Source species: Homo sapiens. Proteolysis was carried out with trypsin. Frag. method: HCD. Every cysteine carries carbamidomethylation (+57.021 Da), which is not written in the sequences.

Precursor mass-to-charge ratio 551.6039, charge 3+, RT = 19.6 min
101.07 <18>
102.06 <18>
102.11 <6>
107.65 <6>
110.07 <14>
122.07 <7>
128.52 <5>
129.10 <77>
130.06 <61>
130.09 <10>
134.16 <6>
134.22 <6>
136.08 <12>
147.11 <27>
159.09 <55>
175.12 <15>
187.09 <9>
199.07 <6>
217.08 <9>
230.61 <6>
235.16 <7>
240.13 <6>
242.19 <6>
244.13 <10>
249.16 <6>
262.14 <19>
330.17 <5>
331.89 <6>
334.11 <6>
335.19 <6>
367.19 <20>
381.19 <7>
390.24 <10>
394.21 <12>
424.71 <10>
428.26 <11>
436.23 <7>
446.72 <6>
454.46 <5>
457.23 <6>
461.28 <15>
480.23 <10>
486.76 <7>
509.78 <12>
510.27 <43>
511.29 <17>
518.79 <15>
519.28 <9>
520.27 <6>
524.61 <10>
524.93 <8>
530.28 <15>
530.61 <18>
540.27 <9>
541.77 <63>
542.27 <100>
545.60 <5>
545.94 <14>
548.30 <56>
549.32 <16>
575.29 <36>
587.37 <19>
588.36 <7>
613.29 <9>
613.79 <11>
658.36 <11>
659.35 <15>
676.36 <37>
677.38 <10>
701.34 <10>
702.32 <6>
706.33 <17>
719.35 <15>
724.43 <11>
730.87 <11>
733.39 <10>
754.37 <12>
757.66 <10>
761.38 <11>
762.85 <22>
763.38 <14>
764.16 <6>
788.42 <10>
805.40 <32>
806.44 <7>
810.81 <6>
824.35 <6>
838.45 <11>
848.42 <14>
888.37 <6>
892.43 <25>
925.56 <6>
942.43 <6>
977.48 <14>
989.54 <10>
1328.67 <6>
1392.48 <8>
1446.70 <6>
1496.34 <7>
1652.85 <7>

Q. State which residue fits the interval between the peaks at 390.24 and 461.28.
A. Taking the difference yields 71.04, in agreement with alanine (A), residue mass 71.04.

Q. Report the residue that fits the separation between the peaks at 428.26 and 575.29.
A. The interval measures 147.03 and matches methionine (M) with oxidation, residue mass 147.04.

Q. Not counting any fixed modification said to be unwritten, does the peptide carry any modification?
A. Yes, it carries oxidation on M5.

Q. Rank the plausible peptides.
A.
#1 KLGEM(ox)WSEQSAKDK (high)

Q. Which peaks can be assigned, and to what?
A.
  101.07 imm Q
  102.06 imm E
  129.10 y1-18
  130.09 y1-17
  147.11 y1
  159.09 imm W
  242.19 b2
  244.13 y2-18
  262.14 y2
  330.17 y6-17^2
  334.11 GEM(ox) internal
  381.19 b6^2
  390.24 y3
  394.21 y7-18^2
  424.71 b7^2
  428.26 b4
  446.72 y8^2
  461.28 y4
  511.29 b5-64
  545.60 p-18^3
  548.30 y5
  575.29 b5
  613.29 y10^2
  613.79 y10^2 iso1
  658.36 y6-18
  676.36 y6
  762.85 y13^2
  805.40 y7
  892.43 y8